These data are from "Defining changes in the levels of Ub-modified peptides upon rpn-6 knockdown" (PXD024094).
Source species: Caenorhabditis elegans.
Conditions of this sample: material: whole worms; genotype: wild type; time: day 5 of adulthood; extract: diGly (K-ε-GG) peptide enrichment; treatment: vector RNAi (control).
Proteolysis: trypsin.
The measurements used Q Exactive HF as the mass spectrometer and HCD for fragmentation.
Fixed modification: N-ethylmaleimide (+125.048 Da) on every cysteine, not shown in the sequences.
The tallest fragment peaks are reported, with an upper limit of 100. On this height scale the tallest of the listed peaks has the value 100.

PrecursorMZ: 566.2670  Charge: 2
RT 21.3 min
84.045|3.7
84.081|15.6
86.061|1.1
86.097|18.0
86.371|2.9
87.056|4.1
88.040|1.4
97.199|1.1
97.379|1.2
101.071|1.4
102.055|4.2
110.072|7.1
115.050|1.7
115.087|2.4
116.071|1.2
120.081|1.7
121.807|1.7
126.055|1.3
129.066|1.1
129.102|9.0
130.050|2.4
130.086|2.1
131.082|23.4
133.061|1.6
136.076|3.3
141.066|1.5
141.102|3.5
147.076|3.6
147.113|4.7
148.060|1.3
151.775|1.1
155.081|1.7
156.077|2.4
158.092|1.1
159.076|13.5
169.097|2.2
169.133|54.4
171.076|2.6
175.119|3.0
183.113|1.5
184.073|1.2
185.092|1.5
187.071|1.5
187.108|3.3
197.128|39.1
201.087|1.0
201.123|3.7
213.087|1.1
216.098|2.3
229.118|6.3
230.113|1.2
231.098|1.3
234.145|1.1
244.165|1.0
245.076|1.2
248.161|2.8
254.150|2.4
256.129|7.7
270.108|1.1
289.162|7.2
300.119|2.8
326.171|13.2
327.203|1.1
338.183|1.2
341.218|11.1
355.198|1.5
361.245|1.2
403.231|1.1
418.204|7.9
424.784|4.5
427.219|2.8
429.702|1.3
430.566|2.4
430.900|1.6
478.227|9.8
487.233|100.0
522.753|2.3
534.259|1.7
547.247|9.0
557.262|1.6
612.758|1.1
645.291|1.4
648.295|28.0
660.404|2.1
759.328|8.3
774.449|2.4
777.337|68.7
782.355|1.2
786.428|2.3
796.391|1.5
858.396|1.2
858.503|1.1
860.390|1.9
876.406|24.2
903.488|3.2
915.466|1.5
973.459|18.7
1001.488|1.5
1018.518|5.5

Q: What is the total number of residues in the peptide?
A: Residue count: 11.

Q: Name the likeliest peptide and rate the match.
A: SAPVETEEGGR (confidence 99%)

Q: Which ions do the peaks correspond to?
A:
* 84.045 = immonium E-18
* 87.056 = int GG-28
* 102.055 = immonium E
* 115.050 = int GG
* 131.082 = a2
* 141.066 = b2-18
* 141.102 = int AP-28
* 158.092 = y1-17
* 159.076 = b2
* 169.097 = int AP
* 169.133 = int PV-28
* 175.119 = y1
* 187.071 = int EG
* 197.128 = int PV
* 201.123 = int VE-28
* 213.087 = int ET-18
* 229.118 = int VE
* 231.098 = int ET
* 256.129 = b3
* 289.162 = y3
* 326.171 = int PVE
* 327.203 = a4
* 355.198 = b4
* 418.204 = y4
* 427.219 = int PVET
* 429.702 = y8-18^2
* 478.227 = y9-18^2
* 487.233 = y9^2
* 522.753 = y10^2
* 547.247 = y5
* 557.262 = precursor-18^2
* 648.295 = y6
* 759.328 = y7-18
* 777.337 = y7
* 858.396 = y8-18
* 876.406 = y8
* 973.459 = y9

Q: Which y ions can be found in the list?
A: y1, y3, y4, y5, y6, y7, y8, y9 and y10.

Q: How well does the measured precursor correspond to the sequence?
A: The calculated m/z equals 566.2675; accordingly, the error equals -0.8 ppm.

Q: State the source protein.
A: Kettin homolog (ketn-1, V6CLP5), residues 3455 to 3465.